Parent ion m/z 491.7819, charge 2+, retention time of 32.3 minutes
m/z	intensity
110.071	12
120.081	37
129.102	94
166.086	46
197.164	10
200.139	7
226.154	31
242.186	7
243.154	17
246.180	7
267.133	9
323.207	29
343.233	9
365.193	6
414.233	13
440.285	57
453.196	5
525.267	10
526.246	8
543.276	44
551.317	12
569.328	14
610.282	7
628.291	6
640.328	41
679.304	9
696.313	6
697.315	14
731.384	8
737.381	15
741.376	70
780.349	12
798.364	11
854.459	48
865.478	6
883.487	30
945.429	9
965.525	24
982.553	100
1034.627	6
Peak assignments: 246.180 y(2) +KV; 343.233 y(3) +P; 440.285 y(4) +P; 569.328 y(5) +E; 741.376 y(7) +GD; 854.459 y(8) +I; 242.186 b(2) +KI; 414.233 b(4) +GD; 543.276 b(5) +E; 640.328 b(6) +P; 737.381 b(7) +P; 865.478 b(8) +K; 551.317 y(5)-18; 525.267 b(5)-18; 526.246 b(5)-17; 982.553 parent; 323.207 PPK internal
Hits:
1. KIGDEPPKV, probability 99%
Modified residues: none; Elemental formula: C44H75N11O14; Theoretical neutral mass: 981.5495 Da; Precursor error: -0.3 ppm; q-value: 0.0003; From protein: Myeloid leukemia factor 1 (MLF1, P58340); Observed mass: 981.549 Da

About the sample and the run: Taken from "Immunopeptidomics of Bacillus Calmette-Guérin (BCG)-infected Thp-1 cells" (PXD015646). No enzymatic digestion preceded the measurement of these peptides. Instrument: Orbitrap Fusion Lumos.